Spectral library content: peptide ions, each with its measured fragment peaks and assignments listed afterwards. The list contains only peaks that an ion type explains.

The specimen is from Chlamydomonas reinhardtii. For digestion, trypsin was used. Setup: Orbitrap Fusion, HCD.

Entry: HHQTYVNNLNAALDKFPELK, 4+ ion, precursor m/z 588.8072
* 136.076[10000] imm. Y
* 793.930[8187] y14++
* 667.294[6998] b5+
* 504.231[6719] b4+
* 486.291[6225] y4+
* 275.125[5088] b2+
* 623.344[4929] y11++
* 260.197[4604] y2+
* 486.220[4314] b4-H2O+
* 325.145[4084] b5-H2O++
* 252.619[3821] b4++
* 736.909[3385] y13++
* 785.418[3200] y14-NH3++
* 334.150[3104] b5++
* 876.483[2982] y7+
* 679.888[2955] y12++
* 633.361[2841] y5+
* 497.727[2791] b8++
* 649.285[2744] b5-H2O+
* 129.102[2679] y1-H2O+
* 243.614[2490] b4-H2O++
* 766.362[2464] b6+
* 229.093[2378] internal NN
* 1060.604[2316] y9+
* 566.322[2227] y10++
* 843.464[2217] y15++
* 761.455[2173] y6+
* 147.113[2055] y1+
* 989.567[1987] y8+
* 385.172[1801] b3-H2O+
* 440.706[1607] b7++
* 584.550[1509] precursor-NH3++++
* 1246.685[1439] y11+ isotope
* 228.134[1435] internal NL
* 1131.640[1390] y10+
* 383.685[1345] b6++
* 1245.680[1283] y11+
* 130.086[1181] y1-NH3+
* 584.800[1144] precursor-NH3++++ isotope
* 342.177[1140] internal NNL
* 110.071[1118] imm. H
* 403.183[1080] b3+
* 554.271[1056] b9++
Conf.: 99%